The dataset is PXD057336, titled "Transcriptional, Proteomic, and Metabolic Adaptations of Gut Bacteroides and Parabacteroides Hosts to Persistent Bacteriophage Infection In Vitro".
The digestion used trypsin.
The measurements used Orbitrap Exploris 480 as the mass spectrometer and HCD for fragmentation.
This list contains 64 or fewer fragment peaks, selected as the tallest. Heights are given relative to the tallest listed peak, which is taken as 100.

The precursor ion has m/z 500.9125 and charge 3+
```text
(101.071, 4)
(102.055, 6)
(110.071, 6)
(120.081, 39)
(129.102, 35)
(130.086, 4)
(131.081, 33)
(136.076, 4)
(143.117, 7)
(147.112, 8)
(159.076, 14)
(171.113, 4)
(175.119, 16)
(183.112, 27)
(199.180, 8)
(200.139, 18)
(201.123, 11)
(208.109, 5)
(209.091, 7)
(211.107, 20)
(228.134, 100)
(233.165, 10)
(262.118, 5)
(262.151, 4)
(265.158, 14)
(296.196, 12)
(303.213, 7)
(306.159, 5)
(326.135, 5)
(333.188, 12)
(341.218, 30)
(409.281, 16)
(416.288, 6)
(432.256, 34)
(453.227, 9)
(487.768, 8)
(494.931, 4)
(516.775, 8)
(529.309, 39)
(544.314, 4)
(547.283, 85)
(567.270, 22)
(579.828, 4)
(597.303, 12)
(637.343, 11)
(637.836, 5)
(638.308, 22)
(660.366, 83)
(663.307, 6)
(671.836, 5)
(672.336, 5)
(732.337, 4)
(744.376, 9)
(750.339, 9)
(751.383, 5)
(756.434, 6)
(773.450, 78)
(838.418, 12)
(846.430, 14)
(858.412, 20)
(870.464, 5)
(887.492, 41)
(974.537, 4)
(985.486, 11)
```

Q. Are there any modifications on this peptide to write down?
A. Nope.

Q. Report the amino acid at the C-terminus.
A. Residue: arginine (R).

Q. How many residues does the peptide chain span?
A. A total of 13 residues.

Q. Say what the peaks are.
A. 120.081: immonium F; 131.081: a2; 159.076: b2; 175.119: y1; 306.159: y2; 453.227: y3; 567.270: y4; 638.308: y5; 663.307: b6; 671.836: y11²⁺; 672.336: y11²⁺ 13C; 732.337: b7-H2O; 750.339: b7; 751.383: y6; 838.418: y7; 985.486: y8

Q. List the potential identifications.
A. SANDKFSLANFMR
Confidence: 99%
Lower-ranked matches: none close
Probably co-isolated: INLLDVASR, 2+, precursor 500.79. Ions: 228.134: b2; 262.151: y2; 333.188: y3; 341.218: b3; 432.256: y4; 547.283: y5; 660.366: y6; 773.450: y7; 887.492: y8